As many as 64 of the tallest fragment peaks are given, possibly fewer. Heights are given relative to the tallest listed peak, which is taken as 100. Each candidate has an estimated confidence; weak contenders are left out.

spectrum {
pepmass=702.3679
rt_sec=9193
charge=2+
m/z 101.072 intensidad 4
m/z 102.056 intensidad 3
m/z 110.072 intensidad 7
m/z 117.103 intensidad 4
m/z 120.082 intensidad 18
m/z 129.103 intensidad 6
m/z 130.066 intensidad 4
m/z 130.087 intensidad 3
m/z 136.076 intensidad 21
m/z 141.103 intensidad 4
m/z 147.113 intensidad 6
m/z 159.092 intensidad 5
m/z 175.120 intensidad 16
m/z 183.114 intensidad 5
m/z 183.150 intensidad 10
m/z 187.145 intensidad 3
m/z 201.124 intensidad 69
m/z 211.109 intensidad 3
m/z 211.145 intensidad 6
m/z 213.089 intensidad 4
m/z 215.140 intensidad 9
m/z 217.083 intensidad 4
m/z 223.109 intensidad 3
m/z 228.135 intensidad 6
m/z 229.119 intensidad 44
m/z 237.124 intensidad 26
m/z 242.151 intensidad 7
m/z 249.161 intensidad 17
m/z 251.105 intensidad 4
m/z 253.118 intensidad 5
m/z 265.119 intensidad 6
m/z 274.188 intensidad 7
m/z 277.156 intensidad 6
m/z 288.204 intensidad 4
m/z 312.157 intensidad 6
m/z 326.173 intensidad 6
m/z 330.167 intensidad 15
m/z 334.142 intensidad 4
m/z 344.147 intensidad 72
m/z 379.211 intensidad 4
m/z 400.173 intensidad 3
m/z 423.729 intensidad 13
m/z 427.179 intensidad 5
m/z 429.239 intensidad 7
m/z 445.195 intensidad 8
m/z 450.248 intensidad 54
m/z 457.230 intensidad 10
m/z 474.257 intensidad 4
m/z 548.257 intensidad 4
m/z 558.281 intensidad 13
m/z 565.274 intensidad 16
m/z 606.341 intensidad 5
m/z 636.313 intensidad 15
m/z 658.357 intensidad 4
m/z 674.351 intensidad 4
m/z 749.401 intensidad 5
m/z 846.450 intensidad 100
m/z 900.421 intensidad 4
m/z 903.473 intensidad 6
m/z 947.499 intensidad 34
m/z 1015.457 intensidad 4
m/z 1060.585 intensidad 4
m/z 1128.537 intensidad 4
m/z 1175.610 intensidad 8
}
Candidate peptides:
1. DIDITPIAN[Deamidated]AFGR - 99%
Molecular formula: C62H98N16O21 | Theoretical neutral mass: 1402.7092 Da | Precursor error: +8.5 ppm | From protein: Cytochrome P450 2C18 (CYP2C18, P33260) | Taxon: Homo sapiens | Precursor neutral mass: 1402.721 Da | Order not shown by the fragments: D1-I2, F11-G12
Ion assignments: imm. F 120.082; y1 175.120; internal-PI-CO 183.150; internal-IT-CO 187.145; a2 201.124; b2-H2O 211.109; internal-PI 211.145; internal-IT 215.140; b2 229.119; internal-DIT-H2O 312.157; internal-DIT 330.167; internal-N[Deamidated]AF 334.142; b3 344.147; y3 379.211; y8++ 423.729; a4 429.239; y4 450.248; b4 457.230; y9++ 474.257; b5 558.281; y5 565.274; y6 636.313; y7 749.401; y8 846.450; y9 947.499; y10 1060.585; y11 1175.610

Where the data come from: Sample organism: Homo sapiens. Recorded for this sample: method: Q Exactive, LC-MS/MS. Digestion enzyme: trypsin. The peptide ions were fragmented by HCD.